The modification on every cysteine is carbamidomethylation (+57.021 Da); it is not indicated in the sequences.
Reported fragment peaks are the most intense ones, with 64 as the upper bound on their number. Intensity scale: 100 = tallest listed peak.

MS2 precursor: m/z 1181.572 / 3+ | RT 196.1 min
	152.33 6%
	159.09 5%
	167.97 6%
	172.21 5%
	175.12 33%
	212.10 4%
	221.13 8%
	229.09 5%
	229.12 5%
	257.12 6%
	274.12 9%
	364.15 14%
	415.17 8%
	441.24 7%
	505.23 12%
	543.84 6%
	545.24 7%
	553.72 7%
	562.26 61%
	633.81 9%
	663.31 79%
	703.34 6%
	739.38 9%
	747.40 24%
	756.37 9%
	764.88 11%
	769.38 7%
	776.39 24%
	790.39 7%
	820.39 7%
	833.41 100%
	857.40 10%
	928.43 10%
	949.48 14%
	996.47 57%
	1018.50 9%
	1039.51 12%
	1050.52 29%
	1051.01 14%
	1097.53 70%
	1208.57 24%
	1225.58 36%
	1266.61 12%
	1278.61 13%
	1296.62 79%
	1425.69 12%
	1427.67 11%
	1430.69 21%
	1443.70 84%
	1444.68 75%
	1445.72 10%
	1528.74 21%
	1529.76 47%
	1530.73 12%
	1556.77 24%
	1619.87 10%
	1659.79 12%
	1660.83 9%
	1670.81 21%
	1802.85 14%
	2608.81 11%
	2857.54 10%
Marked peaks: 175.12 [y1] | 505.23 [y4] | 562.26 [y5] | 663.31 [y6] | 776.39 [y7] | 833.41 [y8] | 996.47 [y9] | 1097.53 [y10] | 1225.58 [y11] | 1296.62 [y12] | 1443.70 [y13] | 1556.77 [y14] | 1670.81 [y15] | 364.15 [b3] | 1266.61 [b11] | 633.81 [b11(2+)] | 1528.74 [b13] | 764.88 [b13(2+)] | 1659.79 [b14] | 1050.52 [b19(2+)] | 545.24 [y5-NH3] | 1208.57 [y11-NH3] | 1278.61 [y12-H2O] | 1425.69 [y13-H2O] | 756.37 [b13-NH3(2+)] | 857.40 [b15-NH3(2+)] | 928.43 [b17-NH3(2+)] | 221.13 [a2] | 212.10 [int(NP)] | 229.09 [int(NN)] | 229.12 [int(LD)] | 257.12 [int(AAN)] | 274.12 [int(MAA)] | 739.38 [int(PLHLDY)]
Peptide call: TFDVNNPLHLDYVMAAANLFAQTYGLTGSQDR [0.99]
PTMs: none
Elemental formula: C157H236N42O50S
Intensity explained: 71%
Protein match: Ubiquitin-like modifier-activating enzyme 1 (UBA1, P22314)
Taxon: Homo sapiens
Order not fixed by the main ion series: T1-D3, V4-D11, Y12-V13, S29-D31

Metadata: Species of origin: Homo sapiens. Experimental condition: strain: HEK-293; material: cells; method: Q Exactive shotgun LC-MS/MS. The fragments were produced by HCD.